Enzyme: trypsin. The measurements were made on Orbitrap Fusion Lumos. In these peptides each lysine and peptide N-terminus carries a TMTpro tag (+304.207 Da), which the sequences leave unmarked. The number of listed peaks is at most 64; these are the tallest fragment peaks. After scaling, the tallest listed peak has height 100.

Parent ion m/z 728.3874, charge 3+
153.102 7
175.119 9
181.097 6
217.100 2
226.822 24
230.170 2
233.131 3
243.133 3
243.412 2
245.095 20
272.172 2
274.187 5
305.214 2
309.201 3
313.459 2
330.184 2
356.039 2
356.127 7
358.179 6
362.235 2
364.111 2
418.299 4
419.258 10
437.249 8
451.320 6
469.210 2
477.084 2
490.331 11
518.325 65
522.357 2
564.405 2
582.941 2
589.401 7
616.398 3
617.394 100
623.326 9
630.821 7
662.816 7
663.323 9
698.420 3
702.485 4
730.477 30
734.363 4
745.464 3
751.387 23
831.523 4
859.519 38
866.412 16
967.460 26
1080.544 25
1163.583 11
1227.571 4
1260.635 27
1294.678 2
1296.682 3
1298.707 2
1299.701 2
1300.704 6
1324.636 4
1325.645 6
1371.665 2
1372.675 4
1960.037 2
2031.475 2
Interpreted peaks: 175.119 y1, 217.100 int PM(+15.99)-CO, 243.133 int IE, 245.095 int PM(+15.99), 274.187 y2, 305.214 whole tag, 358.179 int PM(+15.99)L, 362.235 b1, 419.258 b2, 437.249 y3, 490.331 a3, 518.325 b3, 589.401 a4, 617.394 b4, 623.326 y4, 630.821 y10-CH4SO^2, 662.816 y10^2, 663.323 y10^2 13C, 702.485 a5, 730.477 b5, 734.363 y5-NH3, 751.387 y5, 831.523 a6, 859.519 b6, 866.412 y6, 967.460 y7, 1080.544 y8, 1163.583 y9-CH4SO, 1227.571 y9, 1260.635 y10-CH4SO, 1324.636 y10, 1325.645 y10 13C
Hits:
1. GGVVIEPM(+15.99)LTDQWYVR, very high
Modified residues: oxidation on M8; Calculated mass: 2182.1417 Da; Precursor error: -0.6 ppm; Matched intensity: 81%; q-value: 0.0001; Precursor neutral mass: 2182.140 Da